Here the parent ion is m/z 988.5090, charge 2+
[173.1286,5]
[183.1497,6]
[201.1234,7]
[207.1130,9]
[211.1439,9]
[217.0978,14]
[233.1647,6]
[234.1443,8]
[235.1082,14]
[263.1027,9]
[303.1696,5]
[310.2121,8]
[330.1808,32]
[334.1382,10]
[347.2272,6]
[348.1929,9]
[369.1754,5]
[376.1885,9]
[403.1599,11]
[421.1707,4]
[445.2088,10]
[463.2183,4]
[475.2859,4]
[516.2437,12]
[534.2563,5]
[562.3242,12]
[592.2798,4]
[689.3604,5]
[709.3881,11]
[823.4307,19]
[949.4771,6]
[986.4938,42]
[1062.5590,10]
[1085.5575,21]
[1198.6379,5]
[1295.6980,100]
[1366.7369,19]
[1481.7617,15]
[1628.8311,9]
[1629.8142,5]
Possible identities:
1. FSLFDAPLVYNFSQISK, 99%
Chemical formula: C95H138N20O26 | Monoisotopic mass: 1975.0091 Da | Bonds covered: 14 of 16 | Neutral mass: 1975.003 Da
Fragment matches: 173.13: int SL-CO, 183.15: int PL-CO, 201.12: int SL, 207.11: a2, 211.14: int PL, 217.10: b2-H2O, 234.14: y2, 235.11: b2, 263.10: int FD, 310.21: int PLV, 330.18: b3-H2O, 334.14: int FDA, 347.23: y3, 348.19: b3, 376.19: int LFD, 463.22: int SLFD, 475.29: y4, 562.32: y5, 592.28: b5-H2O, 709.39: y6, 823.43: y7, 986.49: y8, 1085.56: y9, 1198.64: y10, 1295.70: y11, 1366.74: y12, 1481.76: y13, 1628.83: y14, 1629.81: b14

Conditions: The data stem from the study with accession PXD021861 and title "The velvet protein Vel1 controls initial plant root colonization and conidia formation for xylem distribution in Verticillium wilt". Sample species: Verticillium dahliae JR2. Sample conditions: strain: JR2; material: mycelium; medium: potato dextrose medium; time: 72 h growth; extract: GFP-Trap affinity pull-down. Enzyme: trypsin. Acquired on Q Exactive HF. Charge deconvolution was applied to those fragments whose charge was readable.